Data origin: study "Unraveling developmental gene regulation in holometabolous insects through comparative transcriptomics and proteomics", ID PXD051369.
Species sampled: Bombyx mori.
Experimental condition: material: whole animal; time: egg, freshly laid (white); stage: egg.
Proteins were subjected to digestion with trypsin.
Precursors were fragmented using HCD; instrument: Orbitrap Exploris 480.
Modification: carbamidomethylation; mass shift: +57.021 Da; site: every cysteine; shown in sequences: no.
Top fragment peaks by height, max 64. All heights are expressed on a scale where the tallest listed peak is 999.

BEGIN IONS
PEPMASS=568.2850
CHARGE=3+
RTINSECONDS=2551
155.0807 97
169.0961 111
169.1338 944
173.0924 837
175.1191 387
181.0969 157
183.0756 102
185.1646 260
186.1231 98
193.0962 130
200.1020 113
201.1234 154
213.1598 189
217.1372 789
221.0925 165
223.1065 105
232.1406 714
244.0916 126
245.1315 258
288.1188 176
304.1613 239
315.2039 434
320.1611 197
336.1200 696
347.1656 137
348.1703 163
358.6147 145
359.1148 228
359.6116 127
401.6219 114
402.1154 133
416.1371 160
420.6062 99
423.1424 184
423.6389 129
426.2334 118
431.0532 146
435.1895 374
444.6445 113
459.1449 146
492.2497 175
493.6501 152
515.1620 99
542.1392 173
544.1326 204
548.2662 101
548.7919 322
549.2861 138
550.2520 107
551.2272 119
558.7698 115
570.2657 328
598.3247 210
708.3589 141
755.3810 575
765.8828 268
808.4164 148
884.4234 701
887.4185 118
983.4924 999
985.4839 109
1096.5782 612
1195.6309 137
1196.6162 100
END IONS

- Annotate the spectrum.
  y1: 175.12
y2: 304.16
y4: 570.27
y6: 755.38
y7: 884.42
y8: 983.49
y8++: 492.25
y9: 1096.58
y9++: 548.79
y10++: 598.32
y13++: 765.88
b2: 173.09
b3: 288.12
b2-H2O: 155.08
internal ADG: 244.09
internal GYV: 320.16
internal DGY: 336.12
internal DGYV: 435.19

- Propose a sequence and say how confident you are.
  TADGYVIVEGKHEER
How sure: 99%

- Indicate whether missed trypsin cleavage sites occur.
  Missed after K11; count 1.

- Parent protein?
  Heat shock protein hsp20.1 (Hsp20.1, Q5R1P6), residues 85 to 99.

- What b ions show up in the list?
  b2 and b3.

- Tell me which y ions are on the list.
  y1, y2, y4, y6, y7, y8, y9, y10 and y13.